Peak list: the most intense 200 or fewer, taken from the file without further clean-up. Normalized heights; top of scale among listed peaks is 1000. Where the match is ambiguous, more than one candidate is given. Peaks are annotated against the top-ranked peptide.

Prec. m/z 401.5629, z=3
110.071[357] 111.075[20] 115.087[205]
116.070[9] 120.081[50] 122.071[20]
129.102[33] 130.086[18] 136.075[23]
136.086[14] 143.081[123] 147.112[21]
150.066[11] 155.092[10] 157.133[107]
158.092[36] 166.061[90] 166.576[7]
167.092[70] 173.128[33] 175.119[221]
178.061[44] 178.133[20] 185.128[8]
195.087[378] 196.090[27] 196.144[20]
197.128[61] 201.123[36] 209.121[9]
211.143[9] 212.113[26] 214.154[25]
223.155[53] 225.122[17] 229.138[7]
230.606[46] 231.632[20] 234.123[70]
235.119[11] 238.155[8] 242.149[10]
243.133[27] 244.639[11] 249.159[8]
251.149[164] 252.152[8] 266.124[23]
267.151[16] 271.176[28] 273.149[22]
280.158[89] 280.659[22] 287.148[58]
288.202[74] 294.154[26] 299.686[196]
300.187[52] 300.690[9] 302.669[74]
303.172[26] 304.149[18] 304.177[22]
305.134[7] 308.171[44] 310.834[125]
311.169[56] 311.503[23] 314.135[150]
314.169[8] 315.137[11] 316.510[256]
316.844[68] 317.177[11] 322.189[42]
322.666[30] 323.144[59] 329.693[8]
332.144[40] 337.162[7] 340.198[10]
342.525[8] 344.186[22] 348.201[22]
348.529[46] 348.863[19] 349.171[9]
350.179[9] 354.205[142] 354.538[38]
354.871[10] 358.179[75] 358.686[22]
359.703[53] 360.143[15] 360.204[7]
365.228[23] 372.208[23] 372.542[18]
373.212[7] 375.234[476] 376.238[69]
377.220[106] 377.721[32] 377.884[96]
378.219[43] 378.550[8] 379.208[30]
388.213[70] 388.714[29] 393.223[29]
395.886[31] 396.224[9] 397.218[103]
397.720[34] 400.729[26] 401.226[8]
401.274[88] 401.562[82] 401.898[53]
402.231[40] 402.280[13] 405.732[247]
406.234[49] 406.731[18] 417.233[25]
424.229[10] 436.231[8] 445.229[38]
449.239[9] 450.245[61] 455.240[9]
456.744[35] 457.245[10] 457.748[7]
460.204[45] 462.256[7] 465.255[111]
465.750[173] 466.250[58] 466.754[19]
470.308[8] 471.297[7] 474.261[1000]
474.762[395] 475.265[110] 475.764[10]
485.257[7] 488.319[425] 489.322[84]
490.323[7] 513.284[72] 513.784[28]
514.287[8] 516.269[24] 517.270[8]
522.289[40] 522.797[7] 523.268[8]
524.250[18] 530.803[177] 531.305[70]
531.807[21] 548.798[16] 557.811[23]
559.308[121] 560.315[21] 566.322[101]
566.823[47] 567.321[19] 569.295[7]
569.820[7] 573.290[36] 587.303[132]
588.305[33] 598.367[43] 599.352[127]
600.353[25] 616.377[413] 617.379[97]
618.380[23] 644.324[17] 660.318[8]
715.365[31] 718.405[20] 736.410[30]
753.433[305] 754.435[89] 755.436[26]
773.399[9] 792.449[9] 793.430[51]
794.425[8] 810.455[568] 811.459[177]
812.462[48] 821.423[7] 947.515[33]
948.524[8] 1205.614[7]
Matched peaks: 175.119 y1, 288.202 y2, 375.234 y3, 488.319 y4, 616.377 y5, 753.433 y6, 377.220 y6++, 810.455 y7, 405.732 y7++, 947.515 y8, 474.261 y8++, 316.510 y8+++, 530.803 y9++, 354.205 y9+++, 566.322 y10++, 377.884 y10+++, 143.081 b2, 393.223 b4, 450.245 b5, 587.303 b6, 294.154 b6++, 715.365 b7, 158.092 y1-NH3, 271.176 y2-NH3, 470.308 y4-H2O, 598.367 y5-H2O, 599.352 y5-NH3, 299.686 y5-H2O++, 736.410 y6-NH3, 792.449 y7-H2O, 793.430 y7-NH3, 397.218 y7-NH3++, 465.255 y8-H2O++, 465.750 y8-NH3++, 522.289 y9-NH3++, 557.811 y10-NH3++, 238.155 b3-H2O, 569.295 b6-H2O, 449.239 b9-H2O++, 115.087 a2, 365.228 a4, 559.308 a6, 395.886 parent-NH3+++, 401.562 parent+++, 157.133 internal AI-CO, 167.092 internal HG-CO, 173.128 internal LS-CO, 185.128 internal AI, 195.087 internal HG, 201.123 internal LS, 214.154 internal QL-CO, 223.155 internal IH-CO, 242.149 internal QL, 251.149 internal IH, 266.124 internal HQ, 308.171 internal IHG, 322.189 internal AIH, 323.144 internal GHQ, 332.144 internal HGH, 379.208 internal HQL, 436.231 internal GHQL, 445.229 internal IHGH, 460.204 internal HGHQ, 110.071 immonium H, 111.075 immonium H iso1, 196.090 internal HG iso1, 252.152 internal IH iso1, 300.187 y5-H2O++ iso1, 300.690 y5-H2O++ iso2, 316.844 y8+++ iso1, 317.177 y8+++ iso2, 354.538 y9+++ iso1, 354.871 y9+++ iso2, 376.238 y3 iso1, 377.721 y6++ iso1, 378.219 y10+++ iso1, 378.550 y10+++ iso2, 396.224 parent-NH3+++ iso1, 397.720 y7-NH3++ iso1, 401.898 parent+++ iso1, 402.231 parent+++ iso2, 406.234 y7++ iso1, 406.731 y7++ iso2, 466.250 y8-NH3++ iso1, 466.754 y8-NH3++ iso2, 474.762 y8++ iso1, 475.265 y8++ iso2, 475.764 y8++ iso3, 489.322 y4 iso1, 490.323 y4 iso2, 531.305 y9++ iso1, 531.807 y9++ iso2, 560.315 a6 iso1, 566.823 y10++ iso1, 567.321 y10++ iso2, 588.305 b6 iso1, 600.353 y5-NH3 iso1, 617.379 y5 iso1, 618.380 y5 iso2, 754.435 y6 iso1, 755.436 y6 iso2, 811.459 y7 iso1, 812.462 y7 iso2, 948.524 y8 iso1
Sequences that fit:
* AAIHGHQLSLR	99%
Modifications: none; Molecular formula: C52H87N19O14; Monoisotopic mass: 1201.6680 Da; Mass error: -0.9 ppm; Share of listed intensity explained: 80%; Backbone bonds with an ion: 10 of 10; Source protein: Ankyrin repeat and SOCS box protein 9 (ASB9, Q96DX5); Species: Homo sapiens; Precursor neutral mass: 1201.667 Da; Residues whose order the peaks leave open: none

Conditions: Material from Homo sapiens was analysed. For these spectra the fragmentation method was HCD.